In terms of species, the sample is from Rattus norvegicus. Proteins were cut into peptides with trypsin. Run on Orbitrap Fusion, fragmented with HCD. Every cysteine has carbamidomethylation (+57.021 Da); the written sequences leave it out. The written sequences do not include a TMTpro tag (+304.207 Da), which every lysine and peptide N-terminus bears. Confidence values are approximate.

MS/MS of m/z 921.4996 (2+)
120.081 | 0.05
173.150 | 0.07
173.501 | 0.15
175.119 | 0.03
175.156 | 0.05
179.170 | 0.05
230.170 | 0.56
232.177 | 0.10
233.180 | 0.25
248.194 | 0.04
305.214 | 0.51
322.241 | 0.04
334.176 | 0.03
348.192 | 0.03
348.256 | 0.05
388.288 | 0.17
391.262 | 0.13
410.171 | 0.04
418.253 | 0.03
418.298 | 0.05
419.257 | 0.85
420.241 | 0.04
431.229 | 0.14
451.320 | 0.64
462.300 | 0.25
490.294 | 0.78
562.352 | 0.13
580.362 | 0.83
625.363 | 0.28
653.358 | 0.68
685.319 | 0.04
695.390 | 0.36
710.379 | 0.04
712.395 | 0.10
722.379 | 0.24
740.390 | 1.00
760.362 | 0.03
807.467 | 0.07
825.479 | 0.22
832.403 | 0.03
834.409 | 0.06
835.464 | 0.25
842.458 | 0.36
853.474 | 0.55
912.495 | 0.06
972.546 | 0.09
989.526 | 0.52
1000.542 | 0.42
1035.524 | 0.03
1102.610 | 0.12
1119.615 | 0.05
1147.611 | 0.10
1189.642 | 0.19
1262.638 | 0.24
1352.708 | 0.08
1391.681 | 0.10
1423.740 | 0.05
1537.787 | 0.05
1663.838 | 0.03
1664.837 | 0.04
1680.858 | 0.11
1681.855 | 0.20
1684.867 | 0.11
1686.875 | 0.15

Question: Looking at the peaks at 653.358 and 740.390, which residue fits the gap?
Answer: The interval measures 87.032 and matches serine (S), residue mass 87.032.

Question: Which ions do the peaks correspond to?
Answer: imm(F) 120.081; whole tag 305.214; int SIF 348.192; a1 391.262; int FFD 410.171; b1 419.257; y1 451.320; a2 462.300; b2 490.294; y2-H2O 562.352; y2 580.362; a3 625.363; b3 653.358; y3 695.390; a4 712.395; b4-H2O 722.379; b4 740.390; a5 825.479; b5-H2O 835.464; y4 842.458; b5 853.474; p-H2O(2+) 912.495; a6 972.546; y5 989.526; b6 1000.542; y6 1102.610; a7 1119.615; b7 1147.611; y7 1189.642; b8 1262.638; y8 1352.708; b9 1391.681; y9 1423.740

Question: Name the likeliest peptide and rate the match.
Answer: NAYSIFFDEK 0.99